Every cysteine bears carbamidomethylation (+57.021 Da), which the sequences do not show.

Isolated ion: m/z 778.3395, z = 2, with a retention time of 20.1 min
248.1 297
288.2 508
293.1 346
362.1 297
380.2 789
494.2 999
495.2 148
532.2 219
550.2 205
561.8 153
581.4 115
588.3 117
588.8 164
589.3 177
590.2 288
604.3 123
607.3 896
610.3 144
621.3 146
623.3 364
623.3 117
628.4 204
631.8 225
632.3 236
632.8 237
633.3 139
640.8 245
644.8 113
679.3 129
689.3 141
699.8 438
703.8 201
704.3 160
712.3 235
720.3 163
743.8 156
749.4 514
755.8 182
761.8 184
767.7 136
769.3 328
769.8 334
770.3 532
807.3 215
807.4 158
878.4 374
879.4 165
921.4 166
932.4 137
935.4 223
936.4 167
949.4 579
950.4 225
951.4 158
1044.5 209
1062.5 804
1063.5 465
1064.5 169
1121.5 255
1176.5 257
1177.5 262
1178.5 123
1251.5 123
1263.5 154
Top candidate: ASFEDAKEALNSCN
Confidence in the match: 99%
Mods: only the fixed ones | Calculated monoisotopic mass: 1554.6620 Da | Mass error: +1.5 ppm | Cleavages seen: 10 of 13 | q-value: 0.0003 | Species: Homo sapiens | Observed mass: 1554.664 Da | Termini: one end was not made by the enzyme
Assignments:
m/z 293.1: y2
m/z 380.2: y3
m/z 494.2: y4
m/z 607.3: y5
m/z 807.3: y7
m/z 935.4: y8
m/z 1121.5: y10
m/z 550.2: b5
m/z 621.3: b6
m/z 749.4: b7
m/z 878.4: b8
m/z 949.4: b9
m/z 1062.5: b10
m/z 1176.5: b11
m/z 588.8: b11(2+)
m/z 1263.5: b12
m/z 632.3: b12(2+)
m/z 712.3: b13(2+)
m/z 362.1: y3-H2O
m/z 590.2: y5-NH3
m/z 288.2: b3-H2O
m/z 532.2: b5-H2O
m/z 932.4: b9-NH3
m/z 1044.5: b10-H2O
m/z 921.4: a9
m/z 769.3: p-H2O(2+)
m/z 495.2: y4 13C
m/z 879.4: b8 13C
m/z 936.4: y8 13C
m/z 950.4: b9 13C
m/z 1063.5: b10 13C

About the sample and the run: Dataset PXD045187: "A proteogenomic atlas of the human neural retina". The sample was obtained from Homo sapiens. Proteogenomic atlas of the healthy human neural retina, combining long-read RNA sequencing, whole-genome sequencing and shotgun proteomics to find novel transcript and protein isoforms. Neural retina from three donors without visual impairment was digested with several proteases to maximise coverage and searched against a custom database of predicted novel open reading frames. Sample details: material: neural retina; clinical group: healthy (no visual impairment). Digestion of the proteins employed chymotrypsin. The peptides were measured on timsTOF Pro 2. Expect fragment mass errors of up to 0.5 m/z.